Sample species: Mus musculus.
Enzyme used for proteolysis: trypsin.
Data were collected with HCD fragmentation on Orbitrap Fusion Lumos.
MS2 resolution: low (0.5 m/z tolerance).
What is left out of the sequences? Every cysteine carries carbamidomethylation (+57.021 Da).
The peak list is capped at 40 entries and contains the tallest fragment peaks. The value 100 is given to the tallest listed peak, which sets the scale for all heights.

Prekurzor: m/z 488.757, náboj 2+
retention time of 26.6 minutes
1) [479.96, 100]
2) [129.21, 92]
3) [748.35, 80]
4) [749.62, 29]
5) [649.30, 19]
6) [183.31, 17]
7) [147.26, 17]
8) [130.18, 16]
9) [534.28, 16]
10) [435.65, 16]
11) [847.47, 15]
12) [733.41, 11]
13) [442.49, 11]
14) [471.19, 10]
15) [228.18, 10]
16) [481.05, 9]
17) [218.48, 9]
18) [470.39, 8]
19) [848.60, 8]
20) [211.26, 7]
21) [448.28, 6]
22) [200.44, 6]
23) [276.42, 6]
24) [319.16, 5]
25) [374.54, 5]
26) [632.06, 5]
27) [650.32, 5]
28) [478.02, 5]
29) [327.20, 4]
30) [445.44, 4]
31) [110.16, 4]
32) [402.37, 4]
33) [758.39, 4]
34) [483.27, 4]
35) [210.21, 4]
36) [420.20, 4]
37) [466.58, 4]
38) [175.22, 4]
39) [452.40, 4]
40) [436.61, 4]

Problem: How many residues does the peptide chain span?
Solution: It contains 8 residues.

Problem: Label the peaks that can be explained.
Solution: 175.22 -> y1 +R | 402.37 -> y3 +QV | 733.41 -> y6 +TTE | 327.20 -> b3-18 | 479.96 -> p-18^2

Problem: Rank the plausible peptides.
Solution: KDTTEQVR (prob. 0.99)

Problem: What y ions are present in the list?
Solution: y1, y3 and y6.